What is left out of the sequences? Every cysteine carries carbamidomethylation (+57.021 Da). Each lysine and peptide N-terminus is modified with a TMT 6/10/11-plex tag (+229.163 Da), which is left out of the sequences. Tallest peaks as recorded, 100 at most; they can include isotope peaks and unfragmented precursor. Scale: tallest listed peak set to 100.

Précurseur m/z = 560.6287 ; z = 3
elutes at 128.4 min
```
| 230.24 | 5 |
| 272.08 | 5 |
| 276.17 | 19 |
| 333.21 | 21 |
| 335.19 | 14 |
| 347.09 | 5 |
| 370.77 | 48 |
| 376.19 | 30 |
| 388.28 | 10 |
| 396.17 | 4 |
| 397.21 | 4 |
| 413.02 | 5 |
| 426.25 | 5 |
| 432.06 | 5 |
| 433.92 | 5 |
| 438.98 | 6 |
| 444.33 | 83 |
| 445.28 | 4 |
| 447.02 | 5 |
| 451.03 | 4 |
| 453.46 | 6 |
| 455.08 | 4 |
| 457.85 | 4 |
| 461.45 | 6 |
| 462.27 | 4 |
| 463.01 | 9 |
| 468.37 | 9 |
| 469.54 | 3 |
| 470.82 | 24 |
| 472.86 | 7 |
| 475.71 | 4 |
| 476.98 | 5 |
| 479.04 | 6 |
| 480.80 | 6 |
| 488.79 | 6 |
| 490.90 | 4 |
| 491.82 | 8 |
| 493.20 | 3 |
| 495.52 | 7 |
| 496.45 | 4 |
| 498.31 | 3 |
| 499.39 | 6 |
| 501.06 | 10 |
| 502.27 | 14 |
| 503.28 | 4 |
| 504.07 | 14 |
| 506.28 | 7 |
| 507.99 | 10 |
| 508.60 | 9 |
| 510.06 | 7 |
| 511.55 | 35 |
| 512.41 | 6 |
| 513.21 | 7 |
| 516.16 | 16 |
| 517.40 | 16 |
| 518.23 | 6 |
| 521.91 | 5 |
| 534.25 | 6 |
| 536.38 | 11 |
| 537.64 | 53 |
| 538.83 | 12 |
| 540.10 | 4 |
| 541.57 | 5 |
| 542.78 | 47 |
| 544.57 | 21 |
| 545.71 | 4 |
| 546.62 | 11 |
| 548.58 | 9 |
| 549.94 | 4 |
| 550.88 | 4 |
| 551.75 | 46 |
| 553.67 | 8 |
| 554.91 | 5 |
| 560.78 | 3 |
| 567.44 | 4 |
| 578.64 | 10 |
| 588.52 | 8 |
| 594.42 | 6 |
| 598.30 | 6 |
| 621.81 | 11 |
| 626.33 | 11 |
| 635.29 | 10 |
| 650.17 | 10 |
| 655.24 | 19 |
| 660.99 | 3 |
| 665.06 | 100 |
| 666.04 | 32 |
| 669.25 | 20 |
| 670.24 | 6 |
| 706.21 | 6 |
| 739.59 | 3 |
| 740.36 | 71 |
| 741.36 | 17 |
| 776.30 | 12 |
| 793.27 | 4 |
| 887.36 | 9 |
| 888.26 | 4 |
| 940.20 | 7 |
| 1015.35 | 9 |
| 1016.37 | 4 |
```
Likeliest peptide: AALLAAFQPES[Phospho]PR
Match confidence: near certain
Other candidates: none
Precursor error: -0.2 ppm | Share of listed intensity explained: 38% | Backbone bonds with an ion: 6 of 12 | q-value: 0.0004
Marked peaks: 665.06 y(5), 444.33 b(7)^2, 740.36 b(6), 370.77 b(6)^2, 666.04 y(5)+i, 470.82 y(7)^2, 333.21 y(5)^2, 669.25 b(5), 741.36 b(6)+i, 1015.35 b(8), 887.36 b(7), 508.60 b(8)^2, 940.20 y(7), 670.24 b(5)+i, 438.98 y(3), 272.08 y(2), 888.26 b(7)+i, 793.27 y(6), 1016.37 b(8)+i

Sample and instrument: The sample was taken from Mus musculus. Sample details: strain: Collaborative Cross strains (mixed in multiplex); material: liver; treatment: fasted 6 hours; extract: Fe-NTA phosphopeptide enrichment; multiplexed samples: male and female mice of 58 Collaborative Cross strains plus pooled reference. Proteolytic enzyme: trypsin. Fragmentation was carried out by CID. MS2 resolution: low (0.5 m/z tolerance).